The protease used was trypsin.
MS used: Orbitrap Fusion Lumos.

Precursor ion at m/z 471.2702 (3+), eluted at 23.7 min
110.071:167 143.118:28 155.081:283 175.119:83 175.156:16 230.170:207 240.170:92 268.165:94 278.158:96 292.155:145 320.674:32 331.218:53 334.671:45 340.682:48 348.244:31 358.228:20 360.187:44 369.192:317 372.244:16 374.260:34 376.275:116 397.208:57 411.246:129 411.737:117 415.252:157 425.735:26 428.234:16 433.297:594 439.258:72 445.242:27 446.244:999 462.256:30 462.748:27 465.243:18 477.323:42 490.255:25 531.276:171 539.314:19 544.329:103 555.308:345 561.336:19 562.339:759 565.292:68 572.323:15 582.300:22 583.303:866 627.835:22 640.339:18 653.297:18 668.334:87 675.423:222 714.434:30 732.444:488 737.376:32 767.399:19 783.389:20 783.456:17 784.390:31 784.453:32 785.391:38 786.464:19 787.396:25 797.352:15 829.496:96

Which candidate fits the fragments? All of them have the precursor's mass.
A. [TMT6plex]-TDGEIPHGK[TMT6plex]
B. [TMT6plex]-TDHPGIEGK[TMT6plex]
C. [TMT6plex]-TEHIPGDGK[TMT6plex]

Best fit: B

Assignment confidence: 99%
Annotated peaks: 446.244 [b(2)], 583.303 [b(3)], 562.339 [y(3)], 433.297 [y(2)], 732.444 [y(5)], 555.308 [a(3)], 369.192 [b(5)++], 155.081 [int PG], 675.423 [y(4)], 230.170 [whole tag], 110.071 [H immonium], 415.252 [y(6)++], 292.155 [b(3)++], 376.275 [y(1)], 544.329 [y(3)-H2O], 829.496 [y(6)], 268.165 [int PGI], 565.292 [b(3)-H2O], 397.208 [int PGIE], 331.218 [b(1)], 340.682 [b(4)++], 360.187 [b(5)-H2O++], 737.376 [b(5)], 714.434 [y(5)-H2O], 425.735 [b(6)++], 490.255 [b(7)++], 428.234 [b(2)-H2O]